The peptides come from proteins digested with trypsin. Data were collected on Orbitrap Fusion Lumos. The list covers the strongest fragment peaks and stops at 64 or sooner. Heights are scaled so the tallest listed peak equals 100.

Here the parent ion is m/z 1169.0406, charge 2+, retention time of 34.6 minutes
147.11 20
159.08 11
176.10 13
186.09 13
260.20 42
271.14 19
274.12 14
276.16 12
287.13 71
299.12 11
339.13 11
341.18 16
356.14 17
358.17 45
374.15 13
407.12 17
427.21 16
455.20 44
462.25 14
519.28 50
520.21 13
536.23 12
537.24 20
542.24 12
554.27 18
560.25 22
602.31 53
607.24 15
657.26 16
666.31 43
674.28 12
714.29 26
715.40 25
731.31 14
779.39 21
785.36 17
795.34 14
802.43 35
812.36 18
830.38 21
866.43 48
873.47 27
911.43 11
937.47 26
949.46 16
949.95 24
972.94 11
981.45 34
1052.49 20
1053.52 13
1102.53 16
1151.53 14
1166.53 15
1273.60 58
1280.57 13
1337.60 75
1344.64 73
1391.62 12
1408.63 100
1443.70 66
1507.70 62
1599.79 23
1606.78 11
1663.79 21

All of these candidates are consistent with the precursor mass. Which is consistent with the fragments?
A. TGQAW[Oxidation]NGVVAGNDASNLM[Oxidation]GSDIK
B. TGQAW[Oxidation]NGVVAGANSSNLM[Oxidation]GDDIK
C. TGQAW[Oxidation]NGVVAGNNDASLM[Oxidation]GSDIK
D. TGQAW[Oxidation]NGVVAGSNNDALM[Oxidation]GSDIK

C, i.e. TGQAW[Oxidation]NGVVAGNNDASLM[Oxidation]GSDIK. Number of matched b and y ions: 20 for A, 15 for B, 23 for C and 19 for D.

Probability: 0.90
Peak identities: {"y1 +K": 147.11, "y2 +I": 260.20, "y4 +SD": 462.25, "y5 +G": 519.28, "y6 +M[Oxidation]": 666.31, "y7 +L": 779.39, "y8 +S": 866.43, "y9 +A": 937.47, "y10 +D": 1052.49, "y11 +N": 1166.53, "y12 +N": 1280.57, "y13 +G": 1337.60, "y14 +A": 1408.63, "y15 +V": 1507.70, "y16 +V": 1606.78, "y17 +G": 1663.79, "b2 +TG": 159.08, "b3 +Q": 287.13, "b4 +A": 358.17, "b5 +W[Oxidation]": 560.25, "b6 +N": 674.28, "b7 +G": 731.31, "b8 +V": 830.38, "y6-64": 602.31, "y7-64": 715.40, "y8-64": 802.43, "y9-64": 873.47, "y11-64": 1102.53, "y13-64": 1273.60, "y14-64": 1344.64, "y14-17": 1391.62, "y15-64": 1443.70, "y17-64": 1599.79, "y19-18^2": 981.45, "b5-18": 542.24, "b6-17": 657.26, "b7-17": 714.29, "b8-18": 812.36, "b9-18": 911.43, "int GQ": 186.09, "int NGV": 271.14, "int AW[Oxidation]": 274.12, "int W[Oxidation]NG": 374.15, "int M[Oxidation]GSD": 407.12}